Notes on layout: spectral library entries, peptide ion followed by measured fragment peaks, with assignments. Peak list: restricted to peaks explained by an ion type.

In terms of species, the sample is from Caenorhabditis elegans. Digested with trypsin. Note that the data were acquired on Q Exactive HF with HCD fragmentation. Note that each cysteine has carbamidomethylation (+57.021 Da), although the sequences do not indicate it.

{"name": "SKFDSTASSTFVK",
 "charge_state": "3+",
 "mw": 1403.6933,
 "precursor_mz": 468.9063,
 "x": [120.081, 129.102, 130.086, 147.113, 216.135, 246.182, 393.248, 478.232, 494.300, 581.332, 648.297, 668.363, 739.399],
 "I": [43, 100, 20, 37, 18, 15, 14, 17, 18, 21, 15, 47, 19],
 "assignment": ["immonium F", "y1-H2O", "y1-NH3", "y1", "b2", "y2", "y3", "b4", "y4", "y5", "b6-H2O", "y6", "y7"]}
Probability correct: 99%

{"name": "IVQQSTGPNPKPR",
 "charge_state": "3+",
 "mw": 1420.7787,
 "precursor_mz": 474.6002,
 "x": [101.071, 185.165, 212.104, 213.160, 272.172, 346.201, 354.711, 383.223, 433.744, 477.261, 497.320, 532.282, 532.778, 541.291, 596.313, 596.815, 765.437, 953.510],
 "I": [14, 100, 13, 13, 18, 9, 12, 65, 27, 33, 54, 11, 40, 15, 44, 55, 16, 31],
 "assignment": ["immonium Q", "a2", "PN internal", "b2", "y2", "y6-NH3 2+", "y6 2+", "y7 2+", "y8 2+", "y9 2+", "y4", "y10-H2O 2+", "y10-NH3 2+", "y10 2+", "y11-H2O 2+", "y11-H2O 2+ 13C", "y7", "y9"]}
Probability correct: 99%

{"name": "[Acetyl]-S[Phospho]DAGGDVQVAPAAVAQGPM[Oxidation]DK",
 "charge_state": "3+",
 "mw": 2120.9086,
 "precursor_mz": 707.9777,
 "x": [169.097, 227.066, 228.135, 240.134, 298.102, 355.126, 412.145, 442.228, 499.249, 506.228, 527.174, 550.772, 563.252, 626.240, 691.314, 698.347, 754.300, 762.344, 797.415, 853.366, 861.423, 868.449, 924.405, 932.452, 1036.540, 1100.547],
 "I": [26, 15, 7, 30, 8, 11, 9, 7, 9, 13, 100, 14, 27, 59, 10, 11, 45, 36, 9, 33, 9, 11, 12, 9, 34, 54],
 "assignment": ["AP internal", "b2-H3PO4", "VQ internal", "APA internal", "b3-H3PO4", "b4-H3PO4", "b5-H3PO4", "y4-CH4SO", "y5-CH4SO", "y4", "b6-H3PO4", "y11 2+", "y5", "b7-H3PO4", "y6", "y7-CH4SO", "b8-H3PO4", "y7", "y8-CH4SO", "b9-H3PO4", "y8", "y9-CH4SO", "b10-H3PO4", "y9", "y11-CH4SO", "y11"]}
Probability correct: 99%

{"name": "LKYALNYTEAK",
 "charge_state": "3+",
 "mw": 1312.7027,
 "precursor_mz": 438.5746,
 "x": [129.102, 130.086, 136.076, 147.113, 201.123, 218.149, 329.183, 347.191, 391.199, 448.239, 459.264, 476.293, 611.302, 703.406, 725.347],
 "I": [96, 11, 100, 36, 8, 48, 31, 7, 8, 37, 7, 9, 28, 8, 11],
 "assignment": ["y1-H2O", "y1-NH3", "immonium Y", "y1", "y2-NH3", "y2", "y3-H2O", "y3", "LNY internal", "y4", "b4-NH3", "b4", "y5", "b6", "y6"]}
Probability correct: 99%